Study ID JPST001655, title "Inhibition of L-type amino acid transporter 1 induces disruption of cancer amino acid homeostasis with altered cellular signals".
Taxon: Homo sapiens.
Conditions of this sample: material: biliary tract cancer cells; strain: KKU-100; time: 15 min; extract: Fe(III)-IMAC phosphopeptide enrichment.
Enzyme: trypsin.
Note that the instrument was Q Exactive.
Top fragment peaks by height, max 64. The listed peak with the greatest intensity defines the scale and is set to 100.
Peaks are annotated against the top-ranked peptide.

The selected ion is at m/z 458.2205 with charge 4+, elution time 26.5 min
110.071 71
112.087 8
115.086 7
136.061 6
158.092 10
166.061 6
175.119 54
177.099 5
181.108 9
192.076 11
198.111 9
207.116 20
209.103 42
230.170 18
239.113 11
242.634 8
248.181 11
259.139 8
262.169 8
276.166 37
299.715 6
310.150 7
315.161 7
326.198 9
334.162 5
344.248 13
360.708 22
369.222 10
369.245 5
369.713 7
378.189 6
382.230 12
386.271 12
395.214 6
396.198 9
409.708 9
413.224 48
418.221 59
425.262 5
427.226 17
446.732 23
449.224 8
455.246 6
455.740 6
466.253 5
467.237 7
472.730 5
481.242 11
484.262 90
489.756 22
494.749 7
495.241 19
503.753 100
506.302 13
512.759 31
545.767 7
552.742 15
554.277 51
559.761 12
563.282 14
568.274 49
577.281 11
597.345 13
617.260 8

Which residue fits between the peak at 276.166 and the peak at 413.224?
The gap amounts to 137.058; the matching residue is histidine (H) at residue mass 137.059.

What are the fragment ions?
175.12 -> y1, 276.17 -> y2, 413.22 -> y3, 207.12 -> y3++, 484.26 -> y4, 242.63 -> y4++, 597.35 -> y5, 386.27 -> b1, 262.17 -> b2++, 326.20 -> b3++, 552.74 -> b7++, 617.26 -> b8++, 158.09 -> y1-NH3, 259.14 -> y2-NH3, 395.21 -> y3-H2O, 396.20 -> y3-NH3, 198.11 -> y3-H2O++, 466.25 -> y4-H2O, 467.24 -> y4-NH3, 506.30 -> b2-NH3, 360.71 -> b4-H3PO4++, 418.22 -> b5-H3PO4++, 446.73 -> b6-H3PO4++, 503.75 -> b7-H3PO4++, 568.27 -> b8-H3PO4++, 181.11 -> int AH-CO, 209.10 -> int AH, 239.11 -> int HT, 310.15 -> int AHT, 110.07 -> imm H, 112.09 -> imm R-NH3, 230.17 -> whole tag

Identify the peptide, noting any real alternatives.
[TMT6plex]-RHQS[Phospho]DGNEIAHTR
Confidence in the match: firm
Next best: -

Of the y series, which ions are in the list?
y1, y2, y3, y4 and y5.

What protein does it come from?
Signal-induced proliferation-associated 1-like protein 1 (SIPA1L1, O43166), residues 1505 to 1517.

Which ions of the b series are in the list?
b1, b2, b3, b7 and b8.

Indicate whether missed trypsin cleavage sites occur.
1, namely after R1.